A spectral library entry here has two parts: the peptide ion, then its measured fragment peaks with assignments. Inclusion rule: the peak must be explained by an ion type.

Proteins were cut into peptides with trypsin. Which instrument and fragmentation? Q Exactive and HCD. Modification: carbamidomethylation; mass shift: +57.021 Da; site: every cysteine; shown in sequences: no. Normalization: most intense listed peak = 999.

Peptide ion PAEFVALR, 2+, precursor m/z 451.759
#1 112.0870,84 imm. R-NH3
#2 120.0808,999 imm. F
#3 141.1019,728 a2
#4 158.0919,174 y1-NH3
#5 169.0967,589 b2
#6 175.1186,919 y1
#7 271.1753,172 y2-NH3
#8 298.1389,205 b3
#9 342.2122,79 y3-NH3
#10 359.2378,172 y3
#11 458.3077,218 y4
#12 605.3749,404 y5
#13 716.4053,122 y6-H2O
#14 734.4193,700 y6
#15 805.4559,832 y7
Match confidence: 0.99